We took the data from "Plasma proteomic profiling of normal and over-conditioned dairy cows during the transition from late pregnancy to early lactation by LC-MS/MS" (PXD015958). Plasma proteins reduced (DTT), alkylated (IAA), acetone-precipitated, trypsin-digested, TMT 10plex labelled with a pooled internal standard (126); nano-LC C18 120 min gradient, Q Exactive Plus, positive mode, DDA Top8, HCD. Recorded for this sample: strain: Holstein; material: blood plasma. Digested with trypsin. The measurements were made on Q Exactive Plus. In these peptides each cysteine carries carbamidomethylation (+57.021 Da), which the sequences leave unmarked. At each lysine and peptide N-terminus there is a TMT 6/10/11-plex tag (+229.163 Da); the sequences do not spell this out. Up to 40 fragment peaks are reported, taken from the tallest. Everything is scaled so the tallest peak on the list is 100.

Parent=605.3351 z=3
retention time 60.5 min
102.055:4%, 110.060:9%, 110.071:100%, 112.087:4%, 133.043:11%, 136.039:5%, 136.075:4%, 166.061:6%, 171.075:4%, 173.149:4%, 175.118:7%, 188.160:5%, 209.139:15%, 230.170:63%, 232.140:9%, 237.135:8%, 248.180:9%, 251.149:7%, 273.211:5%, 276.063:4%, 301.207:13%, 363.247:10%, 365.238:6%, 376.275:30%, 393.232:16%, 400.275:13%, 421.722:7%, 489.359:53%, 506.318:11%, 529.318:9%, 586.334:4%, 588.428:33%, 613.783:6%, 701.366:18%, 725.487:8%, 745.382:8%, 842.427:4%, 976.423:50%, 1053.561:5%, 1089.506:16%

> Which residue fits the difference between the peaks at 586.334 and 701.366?
The separation is 115.032, consistent with aspartate (D) at residue mass 115.027.

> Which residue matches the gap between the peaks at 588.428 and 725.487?
That is a gap of 137.059, so it matches histidine (H) (residue mass 137.059).

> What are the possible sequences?
  AVEGDCDIHVLK [99%]

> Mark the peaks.
H immonium = 110.071, tag ion = 230.170, y_2 = 489.359, b_7 = 976.423, y_3 = 588.428, y_1 = 376.275, b_5 = 701.366, b_8 = 1089.506, int HV-CO = 209.139, b_2 = 400.275, b_1 = 301.207, C(cam) immonium = 133.043, y_4++ = 363.247, b_3 = 529.318, int HV = 237.135, y_4 = 725.487, int IH = 251.149, b_9++ = 613.783, a_1 = 273.211, b_4 = 586.334, int DC = 276.063, E immonium = 102.055

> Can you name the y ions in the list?
y1, y2, y3 and y4.

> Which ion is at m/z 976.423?
Identity of m/z 976.423: b_7 - the first 7 residues (AVEGDCD), charge 1+.